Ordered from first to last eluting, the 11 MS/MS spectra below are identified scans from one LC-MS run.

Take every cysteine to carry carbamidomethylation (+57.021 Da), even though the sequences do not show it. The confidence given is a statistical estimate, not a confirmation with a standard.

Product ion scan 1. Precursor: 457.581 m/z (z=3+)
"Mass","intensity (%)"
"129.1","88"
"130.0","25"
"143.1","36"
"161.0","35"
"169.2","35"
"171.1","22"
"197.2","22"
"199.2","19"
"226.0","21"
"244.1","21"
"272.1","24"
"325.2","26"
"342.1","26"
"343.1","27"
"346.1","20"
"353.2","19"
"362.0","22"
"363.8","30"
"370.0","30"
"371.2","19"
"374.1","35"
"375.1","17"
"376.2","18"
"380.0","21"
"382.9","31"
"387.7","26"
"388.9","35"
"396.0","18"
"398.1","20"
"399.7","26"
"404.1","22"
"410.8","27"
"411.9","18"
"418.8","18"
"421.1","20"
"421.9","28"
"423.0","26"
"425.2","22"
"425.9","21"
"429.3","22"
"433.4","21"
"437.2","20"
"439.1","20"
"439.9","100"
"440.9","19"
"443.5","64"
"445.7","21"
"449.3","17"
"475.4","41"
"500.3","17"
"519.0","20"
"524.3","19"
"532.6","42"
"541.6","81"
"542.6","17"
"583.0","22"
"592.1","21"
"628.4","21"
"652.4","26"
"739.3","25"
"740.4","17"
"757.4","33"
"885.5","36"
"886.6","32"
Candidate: STTPVKEKEHSK - 99%
PTMs: none; Explained intensity: 26%; Bonds covered: 6 of 11; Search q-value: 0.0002
Annotated peaks: {"y4": 500.3, "y5": 628.4, "y6": 757.4, "y7": 885.5, "y7++": 443.5, "y9++": 541.6, "y10++": 592.1, "y1-H2O": 129.1, "y3-H2O": 353.2, "b2-H2O": 171.1, "b3-H2O": 272.1, "a2": 161.0}

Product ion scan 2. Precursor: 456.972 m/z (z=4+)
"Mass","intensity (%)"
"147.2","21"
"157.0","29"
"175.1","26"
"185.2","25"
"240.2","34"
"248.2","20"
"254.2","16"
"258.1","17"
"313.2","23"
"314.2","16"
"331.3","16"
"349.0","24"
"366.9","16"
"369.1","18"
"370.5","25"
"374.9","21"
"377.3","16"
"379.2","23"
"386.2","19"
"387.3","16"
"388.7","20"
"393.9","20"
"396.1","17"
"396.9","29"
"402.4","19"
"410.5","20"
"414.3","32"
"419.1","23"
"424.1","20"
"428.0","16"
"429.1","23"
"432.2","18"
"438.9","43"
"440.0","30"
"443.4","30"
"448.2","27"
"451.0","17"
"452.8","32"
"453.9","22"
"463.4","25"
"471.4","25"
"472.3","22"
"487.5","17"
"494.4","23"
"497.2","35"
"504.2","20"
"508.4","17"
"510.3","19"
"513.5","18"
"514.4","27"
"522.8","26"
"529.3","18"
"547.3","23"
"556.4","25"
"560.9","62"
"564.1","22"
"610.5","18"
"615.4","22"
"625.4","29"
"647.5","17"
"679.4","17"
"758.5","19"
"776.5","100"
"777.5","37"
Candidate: SNEQM(ox)VSEKPSESKTK - 99%
PTMs: oxidation on M5; Explained intensity: 20%; Bonds covered: 8 of 15; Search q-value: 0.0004
Annotated peaks: {"y1": 147.2, "y2": 248.2, "y4": 463.4, "y6": 679.4, "y7": 776.5, "y10++": 560.9, "y11++": 610.5, "b3": 331.3, "y7 isotope": 777.5}

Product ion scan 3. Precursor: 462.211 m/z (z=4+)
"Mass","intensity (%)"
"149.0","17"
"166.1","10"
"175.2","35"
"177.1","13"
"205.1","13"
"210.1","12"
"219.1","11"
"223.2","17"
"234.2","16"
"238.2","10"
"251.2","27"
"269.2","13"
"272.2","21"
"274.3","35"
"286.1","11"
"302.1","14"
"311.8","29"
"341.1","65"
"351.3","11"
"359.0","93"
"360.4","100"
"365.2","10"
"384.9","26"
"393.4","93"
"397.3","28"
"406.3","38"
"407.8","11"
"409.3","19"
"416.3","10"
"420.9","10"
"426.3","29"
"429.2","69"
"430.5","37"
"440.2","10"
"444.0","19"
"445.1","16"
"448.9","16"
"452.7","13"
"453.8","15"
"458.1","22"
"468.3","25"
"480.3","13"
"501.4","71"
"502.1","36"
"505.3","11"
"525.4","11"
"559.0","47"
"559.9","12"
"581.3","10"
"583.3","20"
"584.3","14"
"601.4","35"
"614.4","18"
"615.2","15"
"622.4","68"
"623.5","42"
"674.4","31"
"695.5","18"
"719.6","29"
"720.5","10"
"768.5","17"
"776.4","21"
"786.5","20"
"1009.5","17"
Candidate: EREADEDSEPEREVR - 99%
PTMs: none; Explained intensity: 26%; Bonds covered: 7 of 14; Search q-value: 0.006
Annotated peaks: {"y1": 175.2, "y2": 274.3, "y6++": 393.4, "y8++": 501.4, "y9++": 559.0, "b2": 286.1, "b5": 601.4, "y6-NH3": 768.5, "b2-NH3": 269.2, "b3-H2O": 397.3, "b4-H2O": 468.3, "b5-H2O": 583.3}

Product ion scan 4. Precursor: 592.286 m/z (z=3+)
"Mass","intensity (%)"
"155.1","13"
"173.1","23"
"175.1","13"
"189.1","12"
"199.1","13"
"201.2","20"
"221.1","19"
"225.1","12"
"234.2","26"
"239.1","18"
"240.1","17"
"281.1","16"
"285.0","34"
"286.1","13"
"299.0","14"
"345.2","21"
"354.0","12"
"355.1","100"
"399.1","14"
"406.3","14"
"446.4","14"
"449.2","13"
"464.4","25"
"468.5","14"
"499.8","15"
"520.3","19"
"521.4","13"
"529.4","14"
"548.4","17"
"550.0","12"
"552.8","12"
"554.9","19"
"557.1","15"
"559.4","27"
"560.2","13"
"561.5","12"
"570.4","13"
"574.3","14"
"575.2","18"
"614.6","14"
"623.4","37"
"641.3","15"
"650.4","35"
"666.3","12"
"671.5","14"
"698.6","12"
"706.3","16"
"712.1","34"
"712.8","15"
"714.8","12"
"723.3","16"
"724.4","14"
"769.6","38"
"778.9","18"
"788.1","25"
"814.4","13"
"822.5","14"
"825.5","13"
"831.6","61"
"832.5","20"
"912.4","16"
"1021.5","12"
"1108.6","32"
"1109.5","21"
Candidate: LSESLHSADENKTESK - 99%
PTMs: none; Explained intensity: 30%; Bonds covered: 10 of 15; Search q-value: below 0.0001
Annotated peaks: {"y2": 234.2, "y4": 464.4, "y6": 706.3, "y9": 1021.5, "y10": 1108.6, "y11++": 623.4, "y13++": 723.3, "y14++": 788.1, "y15++": 831.6, "b2": 201.2, "b8": 825.5, "y3-H2O": 345.2, "y5-H2O": 574.3, "a2": 173.1, "y10++ or y15+++": 554.9, "y10 isotope": 1109.5}

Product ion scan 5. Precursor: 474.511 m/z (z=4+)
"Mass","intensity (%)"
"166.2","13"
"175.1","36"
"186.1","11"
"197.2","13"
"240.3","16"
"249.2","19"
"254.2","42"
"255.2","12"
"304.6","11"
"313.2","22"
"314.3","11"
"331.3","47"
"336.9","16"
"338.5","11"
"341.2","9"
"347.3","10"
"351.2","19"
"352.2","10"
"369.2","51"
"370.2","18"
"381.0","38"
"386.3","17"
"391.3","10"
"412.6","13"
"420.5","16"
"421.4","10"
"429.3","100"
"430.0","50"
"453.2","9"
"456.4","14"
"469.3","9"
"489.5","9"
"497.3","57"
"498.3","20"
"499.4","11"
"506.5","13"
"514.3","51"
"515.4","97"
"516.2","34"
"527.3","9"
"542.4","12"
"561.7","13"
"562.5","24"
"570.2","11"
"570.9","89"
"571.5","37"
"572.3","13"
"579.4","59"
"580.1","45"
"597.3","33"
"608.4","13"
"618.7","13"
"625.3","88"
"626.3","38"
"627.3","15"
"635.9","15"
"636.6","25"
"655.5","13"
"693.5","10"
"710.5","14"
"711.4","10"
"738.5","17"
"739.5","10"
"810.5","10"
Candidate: RPDQQLQGDGKLIDRR - 99%
PTMs: none; Explained intensity: 41%; Bonds covered: 8 of 15; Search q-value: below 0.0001
Annotated peaks: {"y1": 175.1, "y2": 331.3, "y9++": 515.4, "y10++": 579.4, "y11++": 635.9, "b2": 254.2, "b3": 369.2, "b4": 497.3, "b4++": 249.2, "b5": 625.3, "b6": 738.5, "b3-H2O": 351.2, "a3": 341.2, "y2-H2O or b5++": 313.2, "b3 isotope": 370.2, "b4 isotope": 498.3, "b5 isotope": 626.3, "b6 isotope": 739.5}

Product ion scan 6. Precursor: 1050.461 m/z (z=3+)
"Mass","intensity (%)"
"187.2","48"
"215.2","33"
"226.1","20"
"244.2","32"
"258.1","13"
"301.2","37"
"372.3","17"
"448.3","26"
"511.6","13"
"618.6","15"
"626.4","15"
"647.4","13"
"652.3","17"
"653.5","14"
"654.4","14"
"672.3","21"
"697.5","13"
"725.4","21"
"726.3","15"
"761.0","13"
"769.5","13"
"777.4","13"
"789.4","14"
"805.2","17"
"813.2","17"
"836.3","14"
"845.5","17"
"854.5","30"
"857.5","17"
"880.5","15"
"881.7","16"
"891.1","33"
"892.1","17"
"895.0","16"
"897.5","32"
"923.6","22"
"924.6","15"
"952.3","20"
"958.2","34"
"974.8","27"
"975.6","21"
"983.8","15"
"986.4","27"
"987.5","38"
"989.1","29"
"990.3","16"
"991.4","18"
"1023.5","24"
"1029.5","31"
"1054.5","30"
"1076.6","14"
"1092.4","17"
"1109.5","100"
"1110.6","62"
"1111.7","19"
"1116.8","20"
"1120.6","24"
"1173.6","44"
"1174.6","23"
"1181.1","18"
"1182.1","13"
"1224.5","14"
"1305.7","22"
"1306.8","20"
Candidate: TLTSGGHAEHEGKPYCNHPCYSAM(ox)FGPK - 90%
PTMs: oxidation on M24; Explained intensity: 34%; Bonds covered: 12 of 27; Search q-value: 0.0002
Annotated peaks: {"y2": 244.2, "y3": 301.2, "y4": 448.3, "y9": 1076.6, "y10": 1173.6, "y23+++": 897.5, "b2": 215.2, "b7": 654.4, "b8": 725.4, "b10": 991.4, "b11": 1120.6, "b13": 1305.7, "b13++": 653.5, "b18++": 989.1, "a2": 187.2, "a7": 626.4, "b9 or b16-H2O++": 854.5, "y10 isotope": 1174.6, "b13 isotope": 1306.8}

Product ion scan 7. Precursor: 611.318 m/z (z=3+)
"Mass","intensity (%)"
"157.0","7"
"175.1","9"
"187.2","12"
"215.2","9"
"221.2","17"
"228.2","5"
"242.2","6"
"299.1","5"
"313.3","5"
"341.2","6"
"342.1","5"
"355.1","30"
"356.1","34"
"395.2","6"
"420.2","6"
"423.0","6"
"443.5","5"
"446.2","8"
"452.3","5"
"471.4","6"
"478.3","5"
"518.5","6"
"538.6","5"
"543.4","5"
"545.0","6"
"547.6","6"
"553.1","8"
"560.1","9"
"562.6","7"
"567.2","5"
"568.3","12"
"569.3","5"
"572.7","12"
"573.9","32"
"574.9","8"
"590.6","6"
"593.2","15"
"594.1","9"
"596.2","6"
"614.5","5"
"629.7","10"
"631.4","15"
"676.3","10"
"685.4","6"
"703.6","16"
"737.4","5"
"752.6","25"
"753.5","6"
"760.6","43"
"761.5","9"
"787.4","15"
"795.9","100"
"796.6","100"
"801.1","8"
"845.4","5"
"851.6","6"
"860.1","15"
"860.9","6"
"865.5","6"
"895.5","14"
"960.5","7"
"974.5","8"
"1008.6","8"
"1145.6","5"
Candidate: LKANFNIREDANPSSR - 98%
PTMs: none; Explained intensity: 34%; Bonds covered: 10 of 15; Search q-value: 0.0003
Annotated peaks: {"y1": 175.1, "y4": 446.2, "y5": 560.1, "y6": 631.4, "y10++": 572.7, "y11++": 629.7, "y12++": 703.6, "y13++": 760.6, "y14++": 795.9, "y15++": 860.1, "y15+++": 573.9, "b2": 242.2, "b3": 313.3}

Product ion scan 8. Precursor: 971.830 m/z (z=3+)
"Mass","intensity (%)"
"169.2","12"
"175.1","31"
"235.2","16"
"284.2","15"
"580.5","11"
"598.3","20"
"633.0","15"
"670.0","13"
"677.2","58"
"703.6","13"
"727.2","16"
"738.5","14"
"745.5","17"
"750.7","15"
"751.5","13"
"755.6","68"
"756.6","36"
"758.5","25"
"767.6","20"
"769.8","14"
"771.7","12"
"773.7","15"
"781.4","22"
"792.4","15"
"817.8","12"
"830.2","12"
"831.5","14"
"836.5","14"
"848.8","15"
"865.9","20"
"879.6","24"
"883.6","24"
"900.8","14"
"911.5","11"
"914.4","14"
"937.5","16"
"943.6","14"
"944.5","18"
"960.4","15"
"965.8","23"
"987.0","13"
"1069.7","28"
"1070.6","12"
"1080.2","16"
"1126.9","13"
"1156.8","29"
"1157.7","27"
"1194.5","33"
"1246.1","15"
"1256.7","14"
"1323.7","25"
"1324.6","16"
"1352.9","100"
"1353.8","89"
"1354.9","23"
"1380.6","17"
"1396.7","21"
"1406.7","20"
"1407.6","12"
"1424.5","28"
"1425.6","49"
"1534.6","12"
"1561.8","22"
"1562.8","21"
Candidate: VYREDETATEETHPVSWKPEIIKR - 99%
PTMs: none; Explained intensity: 55%; Bonds covered: 11 of 23; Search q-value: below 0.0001
Annotated peaks: {"y1": 175.1, "y6": 755.6, "y7": 883.6, "y8": 1069.7, "y9": 1156.8, "y11": 1352.9, "y11++": 677.2, "y12++": 745.5, "b6": 792.4, "b10": 1194.5, "b11": 1323.7, "b12": 1424.5, "b13": 1561.8, "b13++": 781.4, "b14++": 830.2, "b15++": 879.6, "b18++": 1080.2, "y6-NH3": 738.5, "b12-H2O": 1406.7, "a2": 235.2, "y6 isotope": 756.6, "y8 isotope": 1070.6, "b11 isotope": 1324.6, "y11 isotope": 1353.8, "b12-H2O isotope": 1407.6, "b13 isotope": 1562.8}

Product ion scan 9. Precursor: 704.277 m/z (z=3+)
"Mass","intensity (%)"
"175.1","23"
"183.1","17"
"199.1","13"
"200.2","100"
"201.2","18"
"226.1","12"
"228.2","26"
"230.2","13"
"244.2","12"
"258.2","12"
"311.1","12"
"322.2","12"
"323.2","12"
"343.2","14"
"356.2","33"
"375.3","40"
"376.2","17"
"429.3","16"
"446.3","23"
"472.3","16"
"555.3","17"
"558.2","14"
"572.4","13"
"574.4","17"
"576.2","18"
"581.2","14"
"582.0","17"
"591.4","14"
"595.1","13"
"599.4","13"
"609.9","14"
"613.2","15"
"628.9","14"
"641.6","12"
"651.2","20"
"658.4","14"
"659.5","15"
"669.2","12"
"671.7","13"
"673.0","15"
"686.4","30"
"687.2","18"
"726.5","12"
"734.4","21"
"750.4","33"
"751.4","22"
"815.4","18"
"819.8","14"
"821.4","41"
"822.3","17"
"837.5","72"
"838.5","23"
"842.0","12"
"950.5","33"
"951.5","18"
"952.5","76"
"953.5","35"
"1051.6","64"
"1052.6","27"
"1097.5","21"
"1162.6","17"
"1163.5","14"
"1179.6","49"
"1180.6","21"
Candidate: YM(ox)EDMEQAFESCQAAER - 98%
PTMs: oxidation on M2; Explained intensity: 27%; Bonds covered: 12 of 16; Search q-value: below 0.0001
Annotated peaks: {"y1": 175.1, "y3": 375.3, "y4": 446.3, "y5": 574.4, "y6": 734.4, "y7": 821.4, "y8": 950.5, "y9": 1097.5, "b2": 311.1, "b4": 555.3, "b5": 686.4, "b6": 815.4, "b9++": 581.2, "y4-NH3": 429.3, "b9-H2O++": 572.4, "b5 isotope": 687.2, "y7 isotope": 822.3, "y8 isotope": 951.5}

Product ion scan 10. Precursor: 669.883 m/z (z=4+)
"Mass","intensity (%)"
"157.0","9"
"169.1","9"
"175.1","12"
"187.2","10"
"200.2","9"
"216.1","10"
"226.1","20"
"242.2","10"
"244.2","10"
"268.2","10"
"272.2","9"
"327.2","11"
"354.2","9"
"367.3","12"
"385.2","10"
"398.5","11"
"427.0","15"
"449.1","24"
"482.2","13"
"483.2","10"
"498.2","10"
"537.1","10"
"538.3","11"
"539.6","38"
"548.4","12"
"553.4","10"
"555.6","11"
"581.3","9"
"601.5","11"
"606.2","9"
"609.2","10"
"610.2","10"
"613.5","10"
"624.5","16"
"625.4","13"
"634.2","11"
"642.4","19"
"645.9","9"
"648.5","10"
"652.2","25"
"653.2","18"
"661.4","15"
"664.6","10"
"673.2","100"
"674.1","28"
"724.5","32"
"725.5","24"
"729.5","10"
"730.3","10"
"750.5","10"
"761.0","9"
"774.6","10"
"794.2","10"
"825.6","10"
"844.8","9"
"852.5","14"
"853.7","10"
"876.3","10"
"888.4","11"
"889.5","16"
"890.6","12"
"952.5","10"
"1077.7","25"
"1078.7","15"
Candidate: IKAFEGQTNTEIPGLPKKPEIIPR - 99%
PTMs: none; Explained intensity: 39%; Bonds covered: 13 of 23; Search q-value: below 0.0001
Annotated peaks: {"y1": 175.1, "y2": 272.2, "y3": 385.2, "y4": 498.2, "y6": 724.5, "y7": 852.5, "y7++": 427.0, "y9": 1077.7, "y9++": 539.6, "y12++": 673.2, "y13++": 729.5, "y14++": 794.2, "y15++": 844.8, "b2": 242.2, "b7": 774.6, "y3-H2O": 367.3, "y1-H2O or b3++": 157.0, "y7 isotope": 853.7, "y9 isotope": 1078.7}

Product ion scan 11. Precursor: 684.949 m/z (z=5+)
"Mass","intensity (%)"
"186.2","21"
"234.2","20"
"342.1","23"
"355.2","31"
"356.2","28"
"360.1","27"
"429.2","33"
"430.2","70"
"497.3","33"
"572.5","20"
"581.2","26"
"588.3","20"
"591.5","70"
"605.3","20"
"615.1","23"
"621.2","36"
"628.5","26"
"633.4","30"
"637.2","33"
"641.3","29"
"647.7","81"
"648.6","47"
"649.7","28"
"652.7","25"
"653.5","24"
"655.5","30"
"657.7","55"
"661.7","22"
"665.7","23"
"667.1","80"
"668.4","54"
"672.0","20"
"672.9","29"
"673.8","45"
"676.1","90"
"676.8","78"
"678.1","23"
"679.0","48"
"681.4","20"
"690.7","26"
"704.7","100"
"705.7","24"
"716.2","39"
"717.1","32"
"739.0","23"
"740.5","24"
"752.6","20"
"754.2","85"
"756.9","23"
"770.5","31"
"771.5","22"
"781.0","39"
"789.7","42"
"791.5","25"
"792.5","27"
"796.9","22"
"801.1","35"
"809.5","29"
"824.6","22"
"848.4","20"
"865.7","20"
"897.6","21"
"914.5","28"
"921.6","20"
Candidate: GKAEAADLRPGDIIVAINGQSAENM(ox)LHAEAQSK - 99%
PTMs: oxidation on M25; Explained intensity: 16%; Bonds covered: 8 of 32; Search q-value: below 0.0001
Annotated peaks: {"y2": 234.2, "y6": 633.4, "y7": 770.5, "y12++": 672.9, "b2": 186.2, "b12++": 591.5, "b14++": 704.7, "b16++": 789.7, "p-H2O^5": 681.4}

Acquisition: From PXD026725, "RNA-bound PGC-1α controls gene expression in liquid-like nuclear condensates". Biological source: Mus musculus. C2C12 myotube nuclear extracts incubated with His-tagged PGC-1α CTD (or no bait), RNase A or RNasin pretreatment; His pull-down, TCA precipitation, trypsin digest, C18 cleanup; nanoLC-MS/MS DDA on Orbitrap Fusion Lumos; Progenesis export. Enzyme used for proteolysis: trypsin. Expect fragment mass errors of up to 0.5 m/z.